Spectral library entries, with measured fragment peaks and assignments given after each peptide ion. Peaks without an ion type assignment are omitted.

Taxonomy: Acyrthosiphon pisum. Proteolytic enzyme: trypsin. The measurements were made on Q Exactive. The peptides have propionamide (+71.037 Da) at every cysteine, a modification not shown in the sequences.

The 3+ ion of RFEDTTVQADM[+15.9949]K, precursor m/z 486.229
<peaks>
849.4069 : 16 = b7
821.4094 : 18 = a7
750.3385 : 82 = b6
732.3281 : 100 = b6-H2O
722.3427 : 34 = a6
649.2916 : 33 = b5
643.3387 : 20 = y6-CH4SO
631.2805 : 46 = b5-H2O
608.2681 : 41 = y5
591.2439 : 48 = y5-NH3
590.2557 : 26 = y5-H2O
548.2440 : 84 = b4
544.2693 : 28 = y5-CH4SO
531.2171 : 8 = b4-NH3
480.2108 : 44 = y4
433.2179 : 27 = b3
416.2131 : 32 = y4-CH4SO
409.1723 : 20 = y3
405.2226 : 6 = a3
366.6673 : 6 = b6-H2O^2
345.1750 : 16 = y3-CH4SO
315.1296 : 9 = internal QAD
304.1765 : 12 = b2
294.1469 : 74 = y2
230.1490 : 47 = y2-CH4SO
228.1333 : 12 = internal VQ
201.1227 : 7 = internal TV
173.1276 : 23 = internal TV-CO
147.1122 : 30 = y1
130.0859 : 17 = y1-NH3
129.1018 : 68 = y1-H2O
120.0806 : 40 = F immonium
112.0868 : 9 = R-NH3 immonium
102.0551 : 11 = E immonium
101.0710 : 31 = Q immonium
</peaks>
ID confidence: almost certain

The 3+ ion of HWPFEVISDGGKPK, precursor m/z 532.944
<peaks>
909.4578 : 4 = b7
900.5048 : 4 = y9
801.4398 : 20 = y8
796.3715 : 54 = b6
778.3615 : 3 = b6-H2O
768.3796 : 11 = a6
697.3044 : 56 = b5
688.3572 : 82 = y7
670.3514 : 5 = y7-H2O
669.3082 : 5 = a5
601.3254 : 26 = y6
568.2610 : 14 = b4
560.2491 : 6 = internal WPFE
486.2997 : 36 = y5
473.2352 : 9 = internal PFEV
429.2791 : 5 = y4
421.1949 : 4 = b3
374.1680 : 14 = internal PFE
358.1687 : 6 = internal DGGK
324.1431 : 76 = b2
317.1077 : 6 = internal SDGG
296.1481 : 32 = a2
245.1270 : 5 = internal PF
244.1639 : 26 = y2
243.1444 : 13 = internal GGK
226.1535 : 9 = y2-H2O
217.1324 : 5 = internal PF-CO
203.0652 : 6 = internal SD
201.1214 : 6 = internal IS
186.1223 : 19 = internal GK
175.0701 : 3 = internal SD-CO
173.1275 : 5 = internal IS-CO
159.0906 : 5 = W immonium
147.1117 : 11 = y1
130.0854 : 8 = y1-NH3
129.1015 : 100 = y1-H2O
120.0802 : 16 = F immonium
110.0708 : 19 = H immonium
</peaks>
ID confidence: almost certain